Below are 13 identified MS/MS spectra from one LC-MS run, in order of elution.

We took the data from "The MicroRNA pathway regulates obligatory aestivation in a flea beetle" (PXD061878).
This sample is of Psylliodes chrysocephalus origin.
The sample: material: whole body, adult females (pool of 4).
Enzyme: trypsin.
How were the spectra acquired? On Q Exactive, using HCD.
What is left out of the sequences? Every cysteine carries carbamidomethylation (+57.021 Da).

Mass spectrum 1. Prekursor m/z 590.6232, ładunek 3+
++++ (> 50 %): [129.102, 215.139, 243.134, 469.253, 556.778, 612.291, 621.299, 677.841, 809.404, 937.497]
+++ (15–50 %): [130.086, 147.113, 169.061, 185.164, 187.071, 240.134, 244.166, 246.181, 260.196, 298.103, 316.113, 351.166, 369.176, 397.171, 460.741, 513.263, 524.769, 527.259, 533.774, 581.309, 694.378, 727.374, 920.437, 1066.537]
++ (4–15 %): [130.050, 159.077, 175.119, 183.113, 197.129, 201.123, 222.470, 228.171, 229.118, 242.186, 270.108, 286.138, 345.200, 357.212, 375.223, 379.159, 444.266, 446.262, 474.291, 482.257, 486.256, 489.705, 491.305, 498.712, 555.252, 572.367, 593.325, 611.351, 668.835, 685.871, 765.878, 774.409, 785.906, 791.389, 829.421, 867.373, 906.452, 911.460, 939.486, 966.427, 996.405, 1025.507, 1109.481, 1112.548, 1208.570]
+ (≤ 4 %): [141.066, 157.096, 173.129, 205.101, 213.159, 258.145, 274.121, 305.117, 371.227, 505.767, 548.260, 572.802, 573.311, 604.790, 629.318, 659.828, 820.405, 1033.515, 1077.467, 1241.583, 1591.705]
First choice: EGEVIESGGHYHVEVK via the M+1 peak
Est. probability: 99%
Chemical formula: C77H117N21O27
Calculated monoisotopic mass: 1767.8428 Da
Matched intensity: 42%
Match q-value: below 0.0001
Fragment matches: 129.102 y1-H2O; 130.086 y1-NH3; 147.113 y1; 159.077 a2; 169.061 b2-H2O; 187.071 b2; 228.171 y2-H2O; 246.181 y2; 286.138 int GEV; 298.103 b3-H2O; 316.113 b3; 357.212 y3-H2O; 375.223 y3; 397.171 b4-H2O; 474.291 y4; 513.263 y9^2; 548.260 y10-NH3^2; 556.778 y10^2; 611.351 y5; 612.291 y11-H2O^2; 621.299 y11^2; 668.835 y12-H2O^2; 677.841 y12^2; 727.374 y13^2; 774.409 y6; 820.405 y15^2; 1025.507 y9; 1112.548 y10; 1241.583 y11

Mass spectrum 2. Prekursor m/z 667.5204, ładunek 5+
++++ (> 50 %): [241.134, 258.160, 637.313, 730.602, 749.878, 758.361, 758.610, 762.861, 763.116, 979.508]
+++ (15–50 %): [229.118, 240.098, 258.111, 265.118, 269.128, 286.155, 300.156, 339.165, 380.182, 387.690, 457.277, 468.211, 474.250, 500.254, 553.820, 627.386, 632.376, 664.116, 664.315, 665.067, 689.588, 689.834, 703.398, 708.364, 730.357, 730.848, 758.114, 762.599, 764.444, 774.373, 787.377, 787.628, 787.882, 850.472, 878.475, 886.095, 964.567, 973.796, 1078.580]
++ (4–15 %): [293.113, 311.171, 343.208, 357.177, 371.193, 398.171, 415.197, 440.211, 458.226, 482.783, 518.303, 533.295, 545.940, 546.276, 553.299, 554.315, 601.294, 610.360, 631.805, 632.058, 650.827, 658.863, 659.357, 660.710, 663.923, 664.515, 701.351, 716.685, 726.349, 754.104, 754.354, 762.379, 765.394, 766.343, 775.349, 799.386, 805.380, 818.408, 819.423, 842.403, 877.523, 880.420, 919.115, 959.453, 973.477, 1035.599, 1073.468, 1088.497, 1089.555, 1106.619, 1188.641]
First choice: WVEYVDQQHEHFVHPTVIENAHYMAPR via the M+1 peak
Est. probability: 98%
Chemical formula: C152H214N42O42S
Calculated monoisotopic mass: 3331.5622 Da
Matched intensity: 25%
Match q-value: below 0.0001
Fragment matches: 229.118 y4-NH3^2; 258.160 a2; 286.155 b2; 339.165 int IEN-H2O; 343.208 y3; 357.177 int IEN; 387.690 y6^2; 415.197 b3; 474.250 y4; 500.254 y13^3; 545.940 y14^3; 546.276 y14^3 M+1; 601.294 y10^2; 637.313 y5; 650.827 y11^2; 701.351 y12^2; 716.685 y18^3; 749.878 y13^2; 762.379 y19^3; 774.373 y6; 818.408 y14^2; 886.095 y22^3; 919.115 y23^3; 959.453 y8; 1088.497 y9

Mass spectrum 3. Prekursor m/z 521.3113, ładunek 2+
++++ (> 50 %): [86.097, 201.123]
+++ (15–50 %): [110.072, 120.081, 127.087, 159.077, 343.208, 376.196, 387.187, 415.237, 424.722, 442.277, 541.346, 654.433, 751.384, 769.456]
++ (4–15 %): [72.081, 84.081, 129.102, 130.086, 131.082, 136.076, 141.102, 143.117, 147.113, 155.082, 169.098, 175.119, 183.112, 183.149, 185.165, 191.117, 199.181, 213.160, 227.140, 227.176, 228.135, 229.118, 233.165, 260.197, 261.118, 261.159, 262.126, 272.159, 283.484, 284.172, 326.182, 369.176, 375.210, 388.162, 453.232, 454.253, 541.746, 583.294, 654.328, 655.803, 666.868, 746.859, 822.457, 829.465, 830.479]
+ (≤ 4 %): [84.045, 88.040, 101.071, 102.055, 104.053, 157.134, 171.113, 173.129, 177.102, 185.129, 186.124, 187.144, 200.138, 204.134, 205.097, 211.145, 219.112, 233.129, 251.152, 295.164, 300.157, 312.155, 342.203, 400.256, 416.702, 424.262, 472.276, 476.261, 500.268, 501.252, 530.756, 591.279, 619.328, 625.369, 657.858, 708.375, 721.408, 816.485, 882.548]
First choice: SALDIVVPAR via the M+1 peak
Est. probability: 99%
Chemical formula: C46H81N13O14
Calculated monoisotopic mass: 1039.6026 Da
Matched intensity: 37%
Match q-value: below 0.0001
Fragment matches: 72.081 V immonium; 86.097 L/I immonium; 88.040 D immonium; 131.082 a2; 159.077 b2; 175.119 y1; 272.159 b3; 300.157 int ALD; 326.182 y3-NH3; 342.203 int LDI; 343.208 y3; 369.176 b4-H2O; 387.187 b4; 442.277 y4; 472.276 a5; 500.268 b5; 541.346 y5; 654.433 y6; 769.456 y7; 882.548 y8

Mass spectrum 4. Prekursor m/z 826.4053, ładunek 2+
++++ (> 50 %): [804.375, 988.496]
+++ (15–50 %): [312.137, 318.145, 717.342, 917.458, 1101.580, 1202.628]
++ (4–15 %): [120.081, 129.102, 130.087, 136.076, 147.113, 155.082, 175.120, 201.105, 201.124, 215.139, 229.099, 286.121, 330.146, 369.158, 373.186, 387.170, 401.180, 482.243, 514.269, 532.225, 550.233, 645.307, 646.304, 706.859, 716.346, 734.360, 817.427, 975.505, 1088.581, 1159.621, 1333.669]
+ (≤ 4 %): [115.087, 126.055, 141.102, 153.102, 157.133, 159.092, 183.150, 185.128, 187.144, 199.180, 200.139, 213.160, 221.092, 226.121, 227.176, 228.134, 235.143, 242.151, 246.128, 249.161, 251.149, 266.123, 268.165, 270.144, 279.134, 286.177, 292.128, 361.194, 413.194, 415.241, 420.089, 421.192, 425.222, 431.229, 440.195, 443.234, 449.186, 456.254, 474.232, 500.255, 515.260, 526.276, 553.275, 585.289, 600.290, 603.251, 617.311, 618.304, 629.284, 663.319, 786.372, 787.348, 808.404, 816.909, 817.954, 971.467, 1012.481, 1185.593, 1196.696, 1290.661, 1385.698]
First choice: YGPMTIAISANGNWR via the M+1 peak
Est. probability: 99%
Chemical formula: C73H111N21O21S
Calculated monoisotopic mass: 1649.7984 Da
Matched intensity: 74%
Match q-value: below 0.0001
Fragment matches: 136.076 Y immonium; 155.082 int GP; 157.133 int IA-CO; 159.092 W immonium; 175.120 y1; 185.128 int IA; 187.144 int TI-CO; 201.105 int PM-CO; 201.124 int IS; 215.139 int TI; 221.092 b2; 229.099 int PM; 268.165 int TIA-H2O; 286.121 int GPM; 286.177 int TIA; 312.137 int PMT-H2O; 318.145 b3; 330.146 int PMT; 361.194 y2; 387.170 int GPMT; 421.192 a4; 443.234 int PMTI; 449.186 b4; 514.269 int PMTIA; 532.225 b5-H2O; 550.233 b5; 629.284 y5-NH3; 645.307 b6-H2O; 646.304 y5; 663.319 b6; 706.859 y13-H2O^2; 716.346 b7-H2O; 717.342 y6; 734.360 b7; 786.372 y7-H2O; 787.348 y7-NH3; 804.375 y7; 816.909 precursor-H2O^2; 917.458 y8; 971.467 y9-NH3; 988.496 y9; 1101.580 y10; 1185.593 y11-NH3; 1202.628 y11; 1333.669 y12

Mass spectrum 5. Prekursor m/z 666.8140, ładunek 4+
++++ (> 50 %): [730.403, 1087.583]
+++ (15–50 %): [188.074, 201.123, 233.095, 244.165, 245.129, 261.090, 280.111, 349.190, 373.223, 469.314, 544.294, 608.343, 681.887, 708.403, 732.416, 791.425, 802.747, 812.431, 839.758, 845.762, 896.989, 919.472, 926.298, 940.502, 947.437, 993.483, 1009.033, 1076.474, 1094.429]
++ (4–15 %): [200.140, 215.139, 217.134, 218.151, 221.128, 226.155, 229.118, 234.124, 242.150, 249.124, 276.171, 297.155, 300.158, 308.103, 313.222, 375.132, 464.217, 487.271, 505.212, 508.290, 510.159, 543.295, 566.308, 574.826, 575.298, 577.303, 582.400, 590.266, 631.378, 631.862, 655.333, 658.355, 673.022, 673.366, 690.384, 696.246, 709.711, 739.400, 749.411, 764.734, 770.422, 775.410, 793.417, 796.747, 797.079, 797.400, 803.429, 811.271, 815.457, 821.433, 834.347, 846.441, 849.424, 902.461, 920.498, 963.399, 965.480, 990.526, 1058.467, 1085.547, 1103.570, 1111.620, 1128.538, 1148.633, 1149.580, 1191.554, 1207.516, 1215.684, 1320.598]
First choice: CFSDWDDICTTLDLNSHLPKPK via the M+2 peak
Est. probability: 99%
Chemical formula: C116H176N30O38S2
Calculated monoisotopic mass: 2661.2203 Da
Matched intensity: 16%
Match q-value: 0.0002
Fragment matches: 226.155 y2-H2O; 244.165 y2; 280.111 a2; 308.103 b2; 469.314 y4; 510.159 b4; 566.308 y10-NH3^2; 574.826 y10^2; 582.400 y5; 681.887 y12^2; 696.246 b5; 732.416 y13^2; 803.429 y14-H2O^2; 811.271 b6; 812.431 y14^2; 926.298 b7; 1148.633 y10

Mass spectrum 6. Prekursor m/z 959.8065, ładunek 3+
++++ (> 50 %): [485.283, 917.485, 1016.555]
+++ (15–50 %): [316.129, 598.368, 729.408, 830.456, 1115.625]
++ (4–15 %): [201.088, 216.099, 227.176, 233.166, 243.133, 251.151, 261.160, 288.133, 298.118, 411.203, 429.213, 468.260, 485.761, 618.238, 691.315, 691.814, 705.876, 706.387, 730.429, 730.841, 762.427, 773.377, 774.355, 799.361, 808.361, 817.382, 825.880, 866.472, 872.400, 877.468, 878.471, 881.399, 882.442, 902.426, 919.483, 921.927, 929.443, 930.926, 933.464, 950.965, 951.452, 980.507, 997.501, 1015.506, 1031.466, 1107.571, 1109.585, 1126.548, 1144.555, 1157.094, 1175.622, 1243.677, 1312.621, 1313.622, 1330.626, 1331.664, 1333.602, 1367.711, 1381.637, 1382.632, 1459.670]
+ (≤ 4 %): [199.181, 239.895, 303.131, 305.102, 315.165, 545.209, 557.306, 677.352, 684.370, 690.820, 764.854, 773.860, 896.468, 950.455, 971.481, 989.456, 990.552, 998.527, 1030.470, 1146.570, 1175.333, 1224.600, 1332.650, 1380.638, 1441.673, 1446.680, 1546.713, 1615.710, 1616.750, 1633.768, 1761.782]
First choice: EWIETDKIEGEESSQVVSTMIPNVR via the M+1 peak
Est. probability: 99%
Chemical formula: C123H198N32O45S
Calculated monoisotopic mass: 2875.3910 Da
Matched intensity: 63%
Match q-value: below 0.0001
Fragment matches: 216.099 int SQ; 243.133 int IE; 288.133 a2; 298.118 b2-H2O; 303.131 int SSQ; 315.165 int SQV; 316.129 b2; 411.203 b3-H2O; 429.213 b3; 468.260 y4-NH3; 485.283 y4; 598.368 y5; 729.408 y6; 808.361 b14-H2O^2; 830.456 y7; 881.399 b15^2; 902.426 b7; 917.485 y8; 921.927 b16-H2O^2; 930.926 b16^2; 997.501 b8-H2O; 1015.506 b8; 1016.555 y9; 1115.625 y10; 1126.548 b9-H2O; 1144.555 b9; 1224.600 y22^2; 1243.677 y11; 1330.626 b11; 1459.670 b12; 1615.710 b14-H2O; 1761.782 b15

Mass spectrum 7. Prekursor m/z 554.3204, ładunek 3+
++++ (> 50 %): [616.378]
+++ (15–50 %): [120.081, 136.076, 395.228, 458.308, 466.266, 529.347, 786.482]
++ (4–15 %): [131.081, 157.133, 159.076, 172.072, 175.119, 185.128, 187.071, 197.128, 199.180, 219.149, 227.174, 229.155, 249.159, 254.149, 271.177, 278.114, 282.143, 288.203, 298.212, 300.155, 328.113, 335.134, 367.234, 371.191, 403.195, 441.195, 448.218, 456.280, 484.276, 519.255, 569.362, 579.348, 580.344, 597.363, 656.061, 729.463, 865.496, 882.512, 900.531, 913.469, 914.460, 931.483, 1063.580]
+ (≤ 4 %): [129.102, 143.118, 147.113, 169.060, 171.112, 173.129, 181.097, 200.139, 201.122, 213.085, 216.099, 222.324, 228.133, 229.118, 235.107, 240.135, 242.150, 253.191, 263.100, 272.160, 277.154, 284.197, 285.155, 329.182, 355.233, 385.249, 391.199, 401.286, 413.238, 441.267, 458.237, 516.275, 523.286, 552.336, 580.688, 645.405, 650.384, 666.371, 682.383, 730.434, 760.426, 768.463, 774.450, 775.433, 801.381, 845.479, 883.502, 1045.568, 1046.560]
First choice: EGILALYNGLSAGLLR via the M+1 peak
Est. probability: 99%
Chemical formula: C75H126N20O22
Calculated monoisotopic mass: 1658.9356 Da
Matched intensity: 76%
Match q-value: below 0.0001
Fragment matches: 136.076 Y immonium; 143.118 int GI-CO; 157.133 int LA-CO; 159.076 a2; 169.060 b2-H2O; 171.112 int GI; 172.072 int NG; 173.129 int LS-CO; 175.119 y1; 185.128 int LA; 187.071 b2; 199.180 int IL-CO; 201.122 int LS; 216.099 int SAG; 227.174 int IL; 242.150 int AGL; 249.159 int LY-CO; 271.177 y2-NH3; 272.160 a3; 277.154 int LY; 278.114 int YN; 282.143 b3-H2O; 284.197 int GIL; 285.155 int NGL; 288.203 y2; 298.212 int ILA; 300.155 b3; 329.182 int GLSA; 335.134 int YNG; 355.233 int GILA; 391.199 int LYN; 395.228 b4-H2O; 401.286 y3; 413.238 b4; 448.218 int LYNG; 456.280 a5; 458.308 y4; 466.266 b5-H2O; 484.276 b5; 523.286 y10-H2O^2; 529.347 y5; 569.362 a6; 579.348 b6-H2O; 597.363 b6; 616.378 y6; 729.463 y7; 760.426 b7; 768.463 y8-H2O; 786.482 y8; 882.512 y9-H2O; 883.502 y9-NH3; 900.531 y9; 913.469 b9-H2O; 914.460 b9-NH3; 931.483 b9; 1045.568 y10-H2O; 1046.560 y10-NH3; 1063.580 y10

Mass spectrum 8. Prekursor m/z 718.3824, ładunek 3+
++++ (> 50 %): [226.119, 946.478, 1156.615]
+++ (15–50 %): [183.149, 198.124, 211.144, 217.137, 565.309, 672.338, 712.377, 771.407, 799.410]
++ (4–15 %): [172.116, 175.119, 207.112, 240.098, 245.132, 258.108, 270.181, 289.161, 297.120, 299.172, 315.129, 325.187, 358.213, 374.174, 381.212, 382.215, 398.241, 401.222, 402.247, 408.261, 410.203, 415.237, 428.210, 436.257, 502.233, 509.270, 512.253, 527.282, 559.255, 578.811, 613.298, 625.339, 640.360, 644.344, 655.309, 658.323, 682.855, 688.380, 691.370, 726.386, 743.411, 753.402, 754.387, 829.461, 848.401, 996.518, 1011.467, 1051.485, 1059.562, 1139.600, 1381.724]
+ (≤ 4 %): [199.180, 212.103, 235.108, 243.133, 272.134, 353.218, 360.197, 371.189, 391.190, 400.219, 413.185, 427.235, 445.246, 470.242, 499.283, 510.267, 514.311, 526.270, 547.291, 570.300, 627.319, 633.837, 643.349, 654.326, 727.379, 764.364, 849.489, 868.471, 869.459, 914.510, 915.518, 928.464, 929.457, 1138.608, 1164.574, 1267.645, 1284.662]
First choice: MIEQGLVPQPIFSFYLNR via the M+1 peak
Est. probability: 99%
Chemical formula: C101H154N24O26S
Calculated monoisotopic mass: 2151.1187 Da
Matched intensity: 80%
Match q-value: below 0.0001
Fragment matches: 175.119 y1; 183.149 int PI-CO; 198.124 int PQ-CO; 207.112 int FS-CO; 211.144 int PI; 217.137 a2; 226.119 int PQ; 235.108 int FS; 240.098 int EQ-H2O; 243.133 int IE; 245.132 b2; 258.108 int EQ; 270.181 int GLV; 272.134 y2-NH3; 289.161 y2; 297.120 int EQG-H2O; 299.172 int QGL; 315.129 int EQG; 325.187 int VPQ; 358.213 int PIF; 374.174 b3; 398.241 int QGLV; 402.247 y3; 436.257 int PQPI; 445.246 int PIFS; 502.233 b4; 559.255 b5; 565.309 y4; 570.300 y9-NH3^2; 578.811 y9^2; 633.837 y10-H2O^2; 644.344 a6; 654.326 b6-H2O; 655.309 b6-NH3; 672.338 b6; 682.855 y11-NH3^2; 691.370 y11^2; 712.377 y5; 743.411 a7; 753.402 b7-H2O; 754.387 b7-NH3; 771.407 b7; 799.410 y6; 928.464 y7-H2O; 929.457 y7-NH3; 946.478 y7; 996.518 b9; 1059.562 y8; 1138.608 y9-H2O; 1156.615 y9; 1267.645 y10-NH3; 1284.662 y10; 1381.724 y11

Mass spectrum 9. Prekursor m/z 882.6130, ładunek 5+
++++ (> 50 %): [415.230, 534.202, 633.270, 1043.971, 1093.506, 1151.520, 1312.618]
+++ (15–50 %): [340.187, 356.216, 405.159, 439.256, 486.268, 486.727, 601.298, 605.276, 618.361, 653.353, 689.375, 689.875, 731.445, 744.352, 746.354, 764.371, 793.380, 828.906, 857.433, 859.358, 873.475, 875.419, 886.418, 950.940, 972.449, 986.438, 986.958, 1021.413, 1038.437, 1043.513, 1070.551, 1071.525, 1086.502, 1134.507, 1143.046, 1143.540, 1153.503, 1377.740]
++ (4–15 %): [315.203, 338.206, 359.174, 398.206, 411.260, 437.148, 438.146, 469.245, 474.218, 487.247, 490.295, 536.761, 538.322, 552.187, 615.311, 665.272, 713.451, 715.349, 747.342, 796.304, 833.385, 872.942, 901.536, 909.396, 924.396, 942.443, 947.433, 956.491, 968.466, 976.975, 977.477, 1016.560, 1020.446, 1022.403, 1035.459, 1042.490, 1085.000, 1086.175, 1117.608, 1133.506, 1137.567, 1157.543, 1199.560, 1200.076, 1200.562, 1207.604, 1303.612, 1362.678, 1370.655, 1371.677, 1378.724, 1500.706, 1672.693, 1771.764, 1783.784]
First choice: EILMNYCNIPCFEVPELVVDAEDANTYHNVIEEAPGNK via the M+2 peak
Est. probability: 99%
Chemical formula: C192H292N48O65S3
Calculated monoisotopic mass: 4406.0181 Da
Matched intensity: 68%
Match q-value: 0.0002
Fragment matches: 338.206 b3-H2O; 340.187 int PEL; 356.216 b3; 359.174 int LMN; 398.206 y4-NH3; 405.159 int PCF; 415.230 y4; 437.148 int CFE; 438.146 int NYC; 439.256 int VPEL; 469.245 b4-H2O; 486.268 y5; 534.202 int PCFE; 538.322 int PELVV; 552.187 int NYCN; 601.298 b5; 615.311 y6; 633.270 int PCFEV; 653.353 int PELVVD; 744.352 y7; 746.354 b6-H2O; 747.342 b6-NH3; 764.371 b6; 793.380 y14^2; 828.906 y15^2; 857.433 y8; 875.419 y24^3; 886.418 y16^2; 924.396 b7; 950.940 y17^2; 956.491 y9; 986.438 y18^2; 1020.446 b8-H2O; 1021.413 b8-NH3; 1035.459 y19-NH3^2; 1038.437 b8; 1043.971 y19^2; 1070.551 y10; 1085.000 y20-NH3^2; 1086.175 y29^3; 1086.502 y29^3 M+1; 1093.506 y20^2; 1133.506 b9-H2O; 1134.507 b9-NH3; 1143.046 y21^2; 1143.540 y21^2 M+1; 1151.520 b9; 1199.560 y22^2; 1207.604 y11; 1303.612 y24-H2O^2; 1312.618 y24^2; 1370.655 y12; 1783.784 b14

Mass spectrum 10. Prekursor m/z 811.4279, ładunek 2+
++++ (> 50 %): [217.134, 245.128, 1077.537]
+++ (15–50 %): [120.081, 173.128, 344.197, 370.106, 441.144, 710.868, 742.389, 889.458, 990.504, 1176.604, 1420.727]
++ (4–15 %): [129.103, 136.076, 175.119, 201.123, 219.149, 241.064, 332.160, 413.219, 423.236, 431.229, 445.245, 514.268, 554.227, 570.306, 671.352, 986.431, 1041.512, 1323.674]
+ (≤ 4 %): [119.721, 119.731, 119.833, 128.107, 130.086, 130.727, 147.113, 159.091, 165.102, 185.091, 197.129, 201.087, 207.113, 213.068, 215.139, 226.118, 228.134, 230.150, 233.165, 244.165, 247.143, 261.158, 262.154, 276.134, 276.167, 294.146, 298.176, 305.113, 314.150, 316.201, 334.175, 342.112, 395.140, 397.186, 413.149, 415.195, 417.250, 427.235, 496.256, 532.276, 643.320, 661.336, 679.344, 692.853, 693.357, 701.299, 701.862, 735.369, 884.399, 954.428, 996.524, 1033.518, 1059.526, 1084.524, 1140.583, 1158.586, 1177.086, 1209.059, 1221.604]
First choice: TVPFVSTFATFFTR via the M+1 peak
Est. probability: 99%
Chemical formula: C79H113N17O20
Calculated monoisotopic mass: 1619.8348 Da
Matched intensity: 77%
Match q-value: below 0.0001
Fragment matches: 120.081 F immonium; 173.128 a2; 175.119 y1; 197.129 int VP; 201.123 b2; 217.134 int PF-CO; 219.149 int FV-CO; 245.128 int PF; 247.143 int FV; 276.167 y2; 298.176 b3; 334.175 int FVS; 344.197 int VPF; 417.250 a4; 423.236 y3; 427.235 b4-H2O; 431.229 int PFVS; 445.245 b4; 532.276 int PFVST; 570.306 y4; 671.352 y5; 679.344 int PFVSTF; 701.862 y12-H2O^2; 710.868 y12^2; 742.389 y6; 889.458 y7; 990.504 y8; 1059.526 y9-H2O; 1077.537 y9; 1158.586 y10-H2O; 1176.604 y10; 1323.674 y11; 1420.727 y12

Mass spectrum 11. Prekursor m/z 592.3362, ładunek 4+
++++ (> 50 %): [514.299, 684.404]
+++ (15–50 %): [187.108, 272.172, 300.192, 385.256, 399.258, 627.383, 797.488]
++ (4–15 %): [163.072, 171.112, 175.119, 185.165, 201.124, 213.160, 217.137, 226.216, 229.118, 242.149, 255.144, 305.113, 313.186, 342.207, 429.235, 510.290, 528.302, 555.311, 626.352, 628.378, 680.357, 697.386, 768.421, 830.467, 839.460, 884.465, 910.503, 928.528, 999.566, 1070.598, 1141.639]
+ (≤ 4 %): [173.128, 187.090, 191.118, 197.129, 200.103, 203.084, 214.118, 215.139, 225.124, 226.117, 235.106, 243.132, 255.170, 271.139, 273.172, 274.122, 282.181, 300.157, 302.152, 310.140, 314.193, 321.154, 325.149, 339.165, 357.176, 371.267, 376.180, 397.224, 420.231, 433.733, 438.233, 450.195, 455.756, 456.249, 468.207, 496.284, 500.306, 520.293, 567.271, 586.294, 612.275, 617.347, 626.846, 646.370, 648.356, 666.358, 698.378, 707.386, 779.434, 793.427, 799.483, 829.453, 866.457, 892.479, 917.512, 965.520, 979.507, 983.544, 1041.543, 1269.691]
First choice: SVLVEPGTTVLQAAAMIGIEIPR via the M+1 peak
Est. probability: 99%
Chemical formula: C105H181N27O32S
Calculated monoisotopic mass: 2364.3087 Da
Matched intensity: 76%
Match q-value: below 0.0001
Fragment matches: 171.112 int IG; 173.128 int TV-CO; 175.119 y1; 185.165 int VL-CO; 187.108 b2; 200.103 int QA; 201.124 int TV; 203.084 int AM; 213.160 int VL; 214.118 int AAA; 215.139 int IE-CO; 225.124 int IE-H2O; 229.118 int VE; 242.149 int LQ; 243.132 int IE; 255.144 y2-NH3; 271.139 int QAA; 272.172 y2; 274.122 int AAM; 282.181 b3-H2O; 300.157 int GIE; 300.192 b3; 302.152 int MIG; 313.186 int LQA; 314.193 y5^2; 357.176 int PGTT; 371.267 a4; 385.256 y3; 399.258 b4; 456.249 int PGTTV; 496.284 y4-H2O; 500.306 a5; 510.290 b5-H2O; 514.299 y4; 528.302 b5; 626.352 y12-H2O^2; 626.846 y12-NH3^2; 627.383 y5; 684.404 y6; 797.488 y7; 866.457 b9-H2O; 884.465 b9; 928.528 y8; 983.544 b10; 999.566 y9; 1070.598 y10; 1141.639 y11; 1269.691 y12

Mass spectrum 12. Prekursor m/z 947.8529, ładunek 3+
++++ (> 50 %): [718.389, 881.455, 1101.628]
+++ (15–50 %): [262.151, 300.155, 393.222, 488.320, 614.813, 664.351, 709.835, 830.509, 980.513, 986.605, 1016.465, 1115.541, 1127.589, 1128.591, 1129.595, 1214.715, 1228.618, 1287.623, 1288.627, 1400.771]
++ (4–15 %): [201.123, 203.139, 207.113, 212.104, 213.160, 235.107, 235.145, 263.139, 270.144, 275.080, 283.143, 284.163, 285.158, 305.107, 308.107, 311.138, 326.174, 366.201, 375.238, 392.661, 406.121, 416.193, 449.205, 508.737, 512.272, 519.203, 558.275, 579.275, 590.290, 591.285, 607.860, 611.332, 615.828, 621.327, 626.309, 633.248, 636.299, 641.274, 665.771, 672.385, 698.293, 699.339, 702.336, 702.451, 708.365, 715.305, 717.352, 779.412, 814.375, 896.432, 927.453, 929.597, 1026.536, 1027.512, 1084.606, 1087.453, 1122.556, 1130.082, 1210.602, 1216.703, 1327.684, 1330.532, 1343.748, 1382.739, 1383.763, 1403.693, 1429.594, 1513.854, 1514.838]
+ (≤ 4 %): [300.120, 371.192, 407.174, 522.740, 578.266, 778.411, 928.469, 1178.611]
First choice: VTTPFGNPSDVLVLGEIN(deam)GVQTILLSR via the M+1 peak
Est. probability: 90%
Chemical formula: C127H210N32O41
Calculated monoisotopic mass: 2839.5331 Da
Matched intensity: 40%
Fragment matches: 201.123 b2; 262.151 y2; 284.163 b3-H2O; 285.158 int GVQ; 300.120 int PSD; 300.155 int TTP; 375.238 y3; 416.193 int PFGN; 488.320 y4; 512.272 int PSDVL; 607.860 y11^2; 672.385 y12^2; 699.339 b7-H2O; 702.451 y6; 717.352 b7; 830.509 y7; 986.605 y9; 1016.465 b10; 1084.606 y10-NH3; 1101.628 y10; 1115.541 b11; 1210.602 b12-H2O; 1214.715 y11; 1228.618 b12; 1327.684 b13; 1343.748 y12; 1383.763 y13-NH3; 1400.771 y13; 1513.854 y14

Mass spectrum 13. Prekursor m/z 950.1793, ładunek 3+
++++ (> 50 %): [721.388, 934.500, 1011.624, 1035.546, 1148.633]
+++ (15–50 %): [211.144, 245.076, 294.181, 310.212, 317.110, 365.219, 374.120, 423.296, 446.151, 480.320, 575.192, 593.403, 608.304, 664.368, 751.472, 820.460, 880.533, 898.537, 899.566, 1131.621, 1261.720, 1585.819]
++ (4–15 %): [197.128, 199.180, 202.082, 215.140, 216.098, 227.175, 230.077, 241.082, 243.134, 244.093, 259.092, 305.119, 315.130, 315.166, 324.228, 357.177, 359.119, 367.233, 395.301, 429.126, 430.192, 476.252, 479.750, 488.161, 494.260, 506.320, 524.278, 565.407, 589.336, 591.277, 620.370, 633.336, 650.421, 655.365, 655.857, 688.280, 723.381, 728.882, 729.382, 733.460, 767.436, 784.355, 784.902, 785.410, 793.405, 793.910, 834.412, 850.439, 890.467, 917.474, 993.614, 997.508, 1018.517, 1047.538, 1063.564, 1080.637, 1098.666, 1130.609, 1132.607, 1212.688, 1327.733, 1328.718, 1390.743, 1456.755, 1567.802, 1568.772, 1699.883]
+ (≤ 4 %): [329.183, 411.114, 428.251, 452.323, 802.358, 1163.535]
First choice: IPVLGLGTFLSNDEEILTNVLNEAFK via the M+2 peak
Est. probability: 85%
Also possible: PIVLGLGTFLSNDEEILTNVLNEAFK via the M+2 peak, probability 10%
These differ by one swap of neighbours.
Chemical formula: C130H208N30O41
Calculated monoisotopic mass: 2845.5113 Da
Matched intensity: 79%
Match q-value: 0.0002
Fragment matches (first sequence): 197.128 int PV; 199.180 int IL-CO; 202.082 int SN; 211.144 b2; 215.140 int LT; 216.098 int TN; 227.175 int IL; 230.077 int ND; 241.082 int EE-H2O; 243.134 int EI; 244.093 int NE; 245.076 int DE; 259.092 int EE; 294.181 y2; 310.212 b3; 315.130 int NEA; 315.166 int LSN; 317.110 int SND; 329.183 int LTN; 357.177 int LNE; 359.119 int NDE; 365.219 y3; 367.233 int PVLG; 374.120 int DEE; 395.301 a4; 423.296 b4; 428.251 int LTNV; 430.192 int LSND; 446.151 int SNDE; 452.323 a5; 476.252 y4-H2O; 480.320 b5; 488.161 int NDEE; 494.260 y4; 565.407 a6; 591.277 y5-NH3; 593.403 b6; 608.304 y5; 650.421 b7; 721.388 y6; 733.460 b8-H2O; 751.472 b8; 820.460 y7; 880.533 b9-H2O; 898.537 b9; 917.474 y8-NH3; 934.500 y8; 993.614 b10-H2O; 1011.624 b10; 1018.517 y9-NH3; 1035.546 y9; 1080.637 b11-H2O; 1098.666 b11; 1130.609 y10-H2O; 1131.621 y10-NH3; 1148.633 y10; 1212.688 b12; 1261.720 y11; 1327.733 b13; 1390.743 y12; 1456.755 b14; 1567.802 b15-H2O; 1568.772 b15-NH3; 1585.819 b15